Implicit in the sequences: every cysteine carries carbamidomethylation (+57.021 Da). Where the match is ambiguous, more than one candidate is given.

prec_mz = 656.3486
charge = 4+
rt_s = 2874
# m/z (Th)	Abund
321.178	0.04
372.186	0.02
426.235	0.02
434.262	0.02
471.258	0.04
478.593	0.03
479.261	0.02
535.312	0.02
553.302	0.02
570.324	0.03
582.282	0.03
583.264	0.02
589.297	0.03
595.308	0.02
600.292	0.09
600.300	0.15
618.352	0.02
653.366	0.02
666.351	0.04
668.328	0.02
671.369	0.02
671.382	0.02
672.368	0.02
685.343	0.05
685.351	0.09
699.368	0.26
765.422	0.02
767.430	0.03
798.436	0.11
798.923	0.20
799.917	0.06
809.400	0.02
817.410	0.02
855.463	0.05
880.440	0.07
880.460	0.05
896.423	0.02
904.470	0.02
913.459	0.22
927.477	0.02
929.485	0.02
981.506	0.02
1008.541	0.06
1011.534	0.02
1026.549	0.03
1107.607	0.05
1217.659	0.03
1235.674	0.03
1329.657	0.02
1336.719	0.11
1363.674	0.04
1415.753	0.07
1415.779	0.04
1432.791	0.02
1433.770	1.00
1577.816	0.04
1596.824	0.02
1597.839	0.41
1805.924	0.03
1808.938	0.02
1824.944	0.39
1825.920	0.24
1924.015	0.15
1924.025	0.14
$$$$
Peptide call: DIKNEVVDIYPTQVKDVMTISSK, probability 0.99
Mods: none | Elemental formula: C115H192N28O39S | Theoretical neutral mass: 2621.3622 Da | Precursor error: +1.2 ppm | Share of listed intensity explained: 68% | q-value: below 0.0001 | Source protein: T9SS C-terminal target domain-containing protein (D1632_17690, A0A3M7L7F5) | Location: 197-219 | Taxon: Chryseobacterium nematophagum | Residues whose order the peaks leave open: D1-N4, S21-K23
Ion assignments: 321.178: y3, 372.186: int KNE, 426.235: int PTQV, 434.262: y4, 471.258: b4, 478.593: y13+++, 535.312: y5, 595.308: b10++, 600.300: b5, 666.351: y6, 671.369: a6, 685.351: b12-H2O++, 699.368: b6, 765.422: y7, 798.436: b7, 798.923: y14++, 855.463: y15++, 880.440: y8, 904.470: y16-NH3++, 913.459: b8, 929.485: b16++, 1008.541: y9, 1026.549: b9, 1107.607: y10, 1217.659: y11-H2O, 1235.674: y11, 1336.719: y12, 1415.753: y13-H2O, 1433.770: y13, 1596.824: y14, 1824.944: y16, 1924.015: y17

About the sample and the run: Sample species: Chryseobacterium nematophagum. Sample conditions: material: culture supernatant (secreted proteins); genotype: wild type; time: overnight culture; extract: TCA precipitation. Protein digestion was performed with trypsin. The measurements were made on timsTOF HT.